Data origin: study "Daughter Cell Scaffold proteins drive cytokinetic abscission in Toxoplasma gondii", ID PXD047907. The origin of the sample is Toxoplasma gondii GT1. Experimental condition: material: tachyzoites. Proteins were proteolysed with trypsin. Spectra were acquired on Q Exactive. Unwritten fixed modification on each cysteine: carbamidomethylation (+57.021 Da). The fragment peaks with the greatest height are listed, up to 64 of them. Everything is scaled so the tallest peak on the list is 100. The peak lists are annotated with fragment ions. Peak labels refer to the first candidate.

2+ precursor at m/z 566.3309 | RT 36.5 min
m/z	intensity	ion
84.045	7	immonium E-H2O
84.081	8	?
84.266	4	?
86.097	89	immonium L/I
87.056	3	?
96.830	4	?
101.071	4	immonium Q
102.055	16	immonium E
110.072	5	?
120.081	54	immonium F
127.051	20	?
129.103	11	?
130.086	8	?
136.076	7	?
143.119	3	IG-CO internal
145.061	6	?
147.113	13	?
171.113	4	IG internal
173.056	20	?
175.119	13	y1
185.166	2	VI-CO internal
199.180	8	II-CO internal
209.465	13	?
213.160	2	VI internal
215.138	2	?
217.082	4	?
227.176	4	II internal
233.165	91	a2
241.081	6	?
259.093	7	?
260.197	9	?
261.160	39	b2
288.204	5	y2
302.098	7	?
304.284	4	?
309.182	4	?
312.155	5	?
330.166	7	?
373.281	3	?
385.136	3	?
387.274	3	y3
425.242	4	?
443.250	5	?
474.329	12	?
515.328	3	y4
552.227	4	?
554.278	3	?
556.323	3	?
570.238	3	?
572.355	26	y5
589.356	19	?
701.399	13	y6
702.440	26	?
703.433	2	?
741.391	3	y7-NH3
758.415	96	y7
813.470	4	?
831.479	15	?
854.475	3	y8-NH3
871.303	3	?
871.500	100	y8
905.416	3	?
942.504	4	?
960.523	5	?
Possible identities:
* FIIGEGQVIR (99%)
Mods: none | Monoisotopic mass: 1130.6448 Da | Intensity explained: 67% | Cleavages seen: 8 of 9 | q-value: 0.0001 | Protein: peptidylprolyl isomerase (TGGT1_283850, S7UMS7) | Protein's organism: Toxoplasma gondii | Measured neutral mass: 1130.647 Da